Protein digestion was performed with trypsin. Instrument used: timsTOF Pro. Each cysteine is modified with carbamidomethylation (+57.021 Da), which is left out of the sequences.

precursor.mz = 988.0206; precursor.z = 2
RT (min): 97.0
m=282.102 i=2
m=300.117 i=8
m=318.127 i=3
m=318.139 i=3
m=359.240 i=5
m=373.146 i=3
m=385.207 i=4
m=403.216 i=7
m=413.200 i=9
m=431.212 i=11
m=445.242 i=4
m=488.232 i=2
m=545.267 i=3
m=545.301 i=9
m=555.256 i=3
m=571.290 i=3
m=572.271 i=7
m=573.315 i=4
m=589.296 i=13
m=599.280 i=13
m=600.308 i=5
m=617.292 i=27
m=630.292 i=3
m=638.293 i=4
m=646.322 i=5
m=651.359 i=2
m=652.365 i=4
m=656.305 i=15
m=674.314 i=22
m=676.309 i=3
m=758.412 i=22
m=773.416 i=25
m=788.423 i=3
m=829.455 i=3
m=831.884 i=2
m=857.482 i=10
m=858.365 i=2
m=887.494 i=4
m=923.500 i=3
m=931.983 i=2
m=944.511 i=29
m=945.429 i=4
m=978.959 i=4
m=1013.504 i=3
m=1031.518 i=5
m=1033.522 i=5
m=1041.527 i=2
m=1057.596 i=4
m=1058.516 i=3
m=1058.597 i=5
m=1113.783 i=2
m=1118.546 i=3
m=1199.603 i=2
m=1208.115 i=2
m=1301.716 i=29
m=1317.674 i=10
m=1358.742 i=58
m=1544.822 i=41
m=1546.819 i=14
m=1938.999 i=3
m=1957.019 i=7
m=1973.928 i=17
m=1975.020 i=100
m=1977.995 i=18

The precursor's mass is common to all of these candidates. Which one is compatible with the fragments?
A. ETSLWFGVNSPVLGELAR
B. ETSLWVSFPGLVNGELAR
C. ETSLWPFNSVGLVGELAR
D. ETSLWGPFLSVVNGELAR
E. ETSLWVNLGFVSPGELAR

Best fit: D
b and y ions that find a matching peak: 9 for A, 10 for B, 9 for C, 18 for D and 10 for E.

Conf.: secure, 99%
Peak annotations: 359.24: y3, 545.30: y5, 758.41: y7, 857.48: y8, 944.51: y9, 1057.60: y10, 1301.72: y12, 651.36: y12²⁺, 1358.74: y13, 1544.82: y14, 829.46: y15²⁺, 923.50: y17²⁺, 318.13: b3, 431.21: b4, 617.29: b5, 674.31: b6, 1031.52: b9, 1118.55: b10, 300.12: b3-H2O, 413.20: b4-H2O, 599.28: b5-H2O, 656.31: b6-H2O, 1013.50: b9-H2O, 1199.60: b11-H2O, 403.22: a4, 589.30: a5, 646.32: a6, 1975.02: prec, 445.24: PFLS internal, 1058.60: y10 13C